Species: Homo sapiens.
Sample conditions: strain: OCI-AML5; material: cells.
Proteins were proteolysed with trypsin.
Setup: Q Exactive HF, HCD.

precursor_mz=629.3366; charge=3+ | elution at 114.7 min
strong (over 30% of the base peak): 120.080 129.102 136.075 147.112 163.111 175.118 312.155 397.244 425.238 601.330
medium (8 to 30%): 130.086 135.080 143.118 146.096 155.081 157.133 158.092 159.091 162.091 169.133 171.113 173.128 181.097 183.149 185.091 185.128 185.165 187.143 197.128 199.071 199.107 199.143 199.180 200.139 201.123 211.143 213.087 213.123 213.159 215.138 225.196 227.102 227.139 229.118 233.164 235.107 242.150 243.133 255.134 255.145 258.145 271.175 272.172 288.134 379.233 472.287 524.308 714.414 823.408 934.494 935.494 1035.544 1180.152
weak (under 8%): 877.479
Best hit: [Delta:H(2)C(2)]-LDGLVETPTGYIESLPR
How sure: 90%
PTMs: an acetaldehyde adduct on the N-terminus
Precursor error: +2.5 ppm
Matched intensity: 39%
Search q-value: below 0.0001
From protein: Nucleosome assembly protein 1-like 1 (NAP1L1, P55209)
Location: 56-72
Organism: Homo sapiens
Observed mass: 1884.988 Da
Explained peaks: {"136.075": "immonium Y", "158.092": "y1-NH3+", "175.118": "y1+", "227.139": "a2+", "255.134": "b2+", "255.145": "y2-NH3+", "272.172": "y2+", "312.155": "b3+", "397.244": "a4+", "425.238": "b4+", "472.287": "y4+", "524.308": "b5+", "601.330": "y5+", "714.414": "y6+", "877.479": "y7+", "934.494": "y8+", "935.494": "y8+ isotope", "1035.544": "y9+"}